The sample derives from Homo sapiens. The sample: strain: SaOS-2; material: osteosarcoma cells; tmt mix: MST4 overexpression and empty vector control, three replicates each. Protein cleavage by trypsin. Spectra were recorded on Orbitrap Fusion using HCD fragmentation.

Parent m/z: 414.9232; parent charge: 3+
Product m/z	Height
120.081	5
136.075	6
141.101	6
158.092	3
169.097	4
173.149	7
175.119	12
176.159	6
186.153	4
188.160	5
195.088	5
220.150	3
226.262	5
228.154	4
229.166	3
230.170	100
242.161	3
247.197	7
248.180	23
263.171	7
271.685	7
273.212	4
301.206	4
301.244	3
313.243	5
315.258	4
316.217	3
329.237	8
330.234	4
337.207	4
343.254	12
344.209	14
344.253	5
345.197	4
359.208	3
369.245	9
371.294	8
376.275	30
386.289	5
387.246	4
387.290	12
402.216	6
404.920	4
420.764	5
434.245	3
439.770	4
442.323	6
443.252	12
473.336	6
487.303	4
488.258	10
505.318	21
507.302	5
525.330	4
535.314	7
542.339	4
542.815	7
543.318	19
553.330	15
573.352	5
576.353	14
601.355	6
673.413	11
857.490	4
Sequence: (tmt)-RPSPAEK(tmt)
Match probability: 0.99
Modified residues: a TMT 6/10/11-plex tag on the N-terminus and a TMT 6/10/11-plex tag on K7
Monoisotopic mass: 1241.7498 Da
Explained intensity: 37%
Bond coverage: 5 of 6
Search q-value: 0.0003
Source protein: Echinoderm microtubule-associated protein-like 4 (EML4, Q9HC35)
Location: 174-180
Order taken from the database: P2-S3
Fragment ions:
| m/z | ion |
|---|---|
| 230.170 | cleaved tag |
| 337.207 | y4++ |
| 376.275 | y1 |
| 434.245 | b6++ |
| 487.303 | y2-H2O |
| 505.318 | y2 |
| 553.330 | b3-NH3 |
| 576.353 | y3 |
| 673.413 | y4 |
| 857.490 | y6 |